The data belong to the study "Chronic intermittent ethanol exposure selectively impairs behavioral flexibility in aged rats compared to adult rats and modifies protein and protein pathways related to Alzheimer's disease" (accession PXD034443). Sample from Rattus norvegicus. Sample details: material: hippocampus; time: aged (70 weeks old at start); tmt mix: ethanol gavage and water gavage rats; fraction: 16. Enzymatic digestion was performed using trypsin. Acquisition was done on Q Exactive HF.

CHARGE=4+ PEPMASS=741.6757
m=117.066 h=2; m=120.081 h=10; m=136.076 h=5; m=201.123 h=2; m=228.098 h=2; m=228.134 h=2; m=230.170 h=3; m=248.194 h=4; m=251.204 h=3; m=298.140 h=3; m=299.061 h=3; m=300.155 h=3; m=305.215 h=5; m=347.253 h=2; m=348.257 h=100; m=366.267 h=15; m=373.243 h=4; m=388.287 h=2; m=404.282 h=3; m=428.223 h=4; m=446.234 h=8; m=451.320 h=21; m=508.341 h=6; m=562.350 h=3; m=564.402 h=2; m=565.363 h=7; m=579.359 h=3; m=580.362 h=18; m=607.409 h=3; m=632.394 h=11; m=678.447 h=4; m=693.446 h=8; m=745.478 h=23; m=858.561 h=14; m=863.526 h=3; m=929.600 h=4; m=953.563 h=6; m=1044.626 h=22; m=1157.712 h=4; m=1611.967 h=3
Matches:
1) [+304.2071]-VVELLADIVQNISLEDSQIEK[+304.2071] (99%)
Molecular formula: C119[13C]14H225N27[15N]4O43 | Calculated monoisotopic mass: 2962.6724 Da | Backbone bonds with an ion: 11 of 20 | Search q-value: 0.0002 | Source protein: Cytochrome b-c1 complex subunit 1, mitochondrial (Uqcrc1, Q68FY0) | Species: Rattus norvegicus | Precursor neutral mass: 2962.674 Da
Identified fragments:
* 300.155 = int. LAD
* 305.215 = cleaved tag
* 404.282 = b1
* 451.320 = y1
* 562.350 = y2-H2O
* 580.362 = y2
* 632.394 = b3
* 693.446 = y3
* 745.478 = b4
* 858.561 = b5
* 929.600 = b6
* 1044.626 = b7
* 1157.712 = b8
* 1611.967 = b12